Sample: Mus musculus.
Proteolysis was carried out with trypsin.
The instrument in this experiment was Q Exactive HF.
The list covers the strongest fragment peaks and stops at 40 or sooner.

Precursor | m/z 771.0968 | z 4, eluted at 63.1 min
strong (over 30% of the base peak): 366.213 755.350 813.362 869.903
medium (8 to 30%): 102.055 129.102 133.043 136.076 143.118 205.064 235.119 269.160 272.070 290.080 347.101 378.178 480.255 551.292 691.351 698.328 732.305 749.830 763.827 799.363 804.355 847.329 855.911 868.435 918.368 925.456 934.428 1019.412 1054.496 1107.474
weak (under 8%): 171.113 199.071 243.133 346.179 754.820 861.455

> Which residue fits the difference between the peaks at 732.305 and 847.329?
gap=115.024; residue=aspartate (D); residue mass=115.027

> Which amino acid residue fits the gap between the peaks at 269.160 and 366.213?
The peaks are 97.053 apart, matching proline (P) with residue mass 97.053.

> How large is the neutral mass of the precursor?
The calculation (m/z − 1.00728) × 4 returns 3080.358 Da.

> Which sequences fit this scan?
KSEEEEDATKDTYVIEC[+57.0215]EGIGM[+15.9949]ANPHL
How sure: near certain

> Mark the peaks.
mz,ion
269.160,y2
366.213,y3
480.255,y4
551.292,y5
698.328,y6
755.350,y7
378.178,y7^2
868.435,y8
925.456,y9
1054.496,y10
732.305,b6
847.329,b7
918.368,b8
1019.412,b9
763.827,b13^2
813.362,b14^2
869.903,b15^2
934.428,b16^2
1107.474,b19^2
691.351,y7-CH4SO
346.179,y7-CH4SO^2
861.455,y9-CH4SO
754.820,b13-H2O^2
804.355,b14-H2O^2
143.118,internal GI-CO
171.113,internal GI
205.064,internal GM[+15.9949]
235.119,internal PH
243.133,internal IE
272.070,internal EC[+57.0215]-H2O
290.080,internal EC[+57.0215]
347.101,internal C[+57.0215]EG
102.055,immonium E
133.043,immonium C(cam)
136.076,immonium Y

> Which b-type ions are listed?
b6, b7, b8, b9, b13, b14, b15, b16 and b19.

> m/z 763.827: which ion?
That's b13^2 at m/z 763.827, in other words the first 13 residues (KSEEEEDATKDTY), charge 2+.

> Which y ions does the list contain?
y2, y3, y4, y5, y6, y7, y8, y9 and y10.